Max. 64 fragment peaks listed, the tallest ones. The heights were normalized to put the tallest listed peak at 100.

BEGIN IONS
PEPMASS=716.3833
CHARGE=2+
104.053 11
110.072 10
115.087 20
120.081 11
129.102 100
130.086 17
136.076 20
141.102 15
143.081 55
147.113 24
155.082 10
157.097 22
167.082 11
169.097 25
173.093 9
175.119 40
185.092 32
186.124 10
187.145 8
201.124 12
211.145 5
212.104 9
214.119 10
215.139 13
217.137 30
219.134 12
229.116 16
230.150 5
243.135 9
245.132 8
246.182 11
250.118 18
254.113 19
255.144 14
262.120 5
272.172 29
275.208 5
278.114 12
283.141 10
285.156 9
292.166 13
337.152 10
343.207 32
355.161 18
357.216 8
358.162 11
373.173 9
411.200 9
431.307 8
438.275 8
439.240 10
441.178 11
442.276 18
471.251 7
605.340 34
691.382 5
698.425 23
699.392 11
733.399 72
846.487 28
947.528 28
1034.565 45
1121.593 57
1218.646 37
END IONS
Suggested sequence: AAAPSSTIQYVAPR
Probability correct: 99%
Also possible: -
Modifications: none | Chemical formula: C63H102N18O20 | Calculated monoisotopic mass: 1430.7518 Da | Precursor error: +0.2 ppm | Matched intensity: 56% | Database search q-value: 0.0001 | Organism: Neurospora crassa | Measured neutral mass: 1430.752 Da | Residues the ladder does not order: none
Peak identities: 733.40 -> y6, 1121.59 -> y10, 143.08 -> b2, 1034.57 -> y9, 175.12 -> y1, 1218.65 -> y11, 605.34 -> y5, 185.09 -> internal PS, 343.21 -> y3, 272.17 -> y2, 846.49 -> y7, 947.53 -> y8, 169.10 -> internal AP, 157.10 -> internal PS-CO, 115.09 -> a2, 136.08 -> imm. Y, 442.28 -> y4, 141.10 -> internal AP-CO, 255.14 -> y2-NH3, 215.14 -> internal TI, 167.08 -> internal PS-H2O, 186.12 -> a3, 214.12 -> b3, 373.17 -> internal PSST, 187.15 -> internal TI-CO

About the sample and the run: Derived from Neurospora crassa. Sample details: strain: FGSC 2489; genotype: wild type; medium: Vogel's salts, pre-grown on 2% sucrose; treatment: glucomannodextrins; dose: 2 mM; time: 2 minute. Enzyme used for proteolysis: trypsin. The instrument in this experiment was Q Exactive.